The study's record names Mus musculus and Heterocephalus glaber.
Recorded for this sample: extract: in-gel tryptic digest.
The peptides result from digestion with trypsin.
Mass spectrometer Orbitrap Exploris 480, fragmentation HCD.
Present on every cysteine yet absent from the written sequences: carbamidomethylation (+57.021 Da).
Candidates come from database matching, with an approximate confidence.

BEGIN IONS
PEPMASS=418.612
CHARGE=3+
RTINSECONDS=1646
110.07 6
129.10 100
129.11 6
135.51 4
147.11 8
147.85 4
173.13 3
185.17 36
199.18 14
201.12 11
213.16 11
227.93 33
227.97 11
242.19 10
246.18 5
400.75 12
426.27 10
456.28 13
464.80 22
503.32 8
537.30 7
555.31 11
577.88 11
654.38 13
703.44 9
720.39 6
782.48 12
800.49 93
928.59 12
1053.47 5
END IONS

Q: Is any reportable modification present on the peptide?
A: Modifications to report: none.

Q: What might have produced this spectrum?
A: VLIKPSIKEVK
Est. probability: 0.99

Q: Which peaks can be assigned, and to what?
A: 129.10 (y(1)-H2O) | 800.49 (y(7)) | 185.17 (a(2)) | 464.80 (y(8)^2+) | 456.28 (y(8)-NH3^2+) | 654.38 (internal PSIKEV) | 400.75 (y(7)^2+) | 928.59 (y(8)) | 782.48 (y(7)-H2O) | 577.88 (y(10)^2+) | 201.12 (internal SI) | 213.16 (b(2)) | 555.31 (internal PSIKE) | 242.19 (internal IK) | 703.44 (y(6)) | 147.11 (y(1)) | 503.32 (y(4)) | 246.18 (y(2)) | 173.13 (internal SI-CO)

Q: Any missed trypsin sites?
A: After K8; 1 in total.

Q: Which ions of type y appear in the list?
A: y1, y2, y4, y6, y7, y8 and y10.

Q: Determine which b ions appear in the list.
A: b2.